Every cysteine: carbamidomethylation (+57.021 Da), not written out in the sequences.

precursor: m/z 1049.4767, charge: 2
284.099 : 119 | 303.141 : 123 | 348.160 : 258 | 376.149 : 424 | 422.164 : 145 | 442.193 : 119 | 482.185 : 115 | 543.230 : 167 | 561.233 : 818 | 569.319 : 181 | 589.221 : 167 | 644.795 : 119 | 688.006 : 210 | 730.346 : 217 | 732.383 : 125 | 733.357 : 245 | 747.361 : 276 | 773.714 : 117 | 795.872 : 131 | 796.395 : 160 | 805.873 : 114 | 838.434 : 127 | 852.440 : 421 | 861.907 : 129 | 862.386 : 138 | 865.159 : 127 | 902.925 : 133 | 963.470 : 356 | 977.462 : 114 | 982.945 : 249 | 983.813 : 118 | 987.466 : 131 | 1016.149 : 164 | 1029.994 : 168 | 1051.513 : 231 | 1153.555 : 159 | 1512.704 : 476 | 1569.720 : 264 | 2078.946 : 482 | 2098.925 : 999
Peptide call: M[Oxidation]DINAPDMDVQGPDWHLK
Posterior probability: 0.60
Labelled peaks:
a3+	348.16
b3+	376.15
b5-H2O+	543.23
b5+	561.23
y14-H2O++	795.87
y7+	852.44
y15++	861.91
y8-NH3+	963.47

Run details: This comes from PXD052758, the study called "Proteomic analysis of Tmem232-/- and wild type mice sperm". This sample is of Mus musculus origin. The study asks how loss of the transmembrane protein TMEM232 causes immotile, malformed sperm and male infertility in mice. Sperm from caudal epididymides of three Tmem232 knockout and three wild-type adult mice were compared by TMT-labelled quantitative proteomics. Sample conditions: material: sperm from caudal epididymis; time: 8 weeks old; multiplexed genotypes: Tmem232 knockout and wild type. Protease used: trypsin. Instrument = timsTOF Pro. Note that fragments of known charge are reported as if singly charged.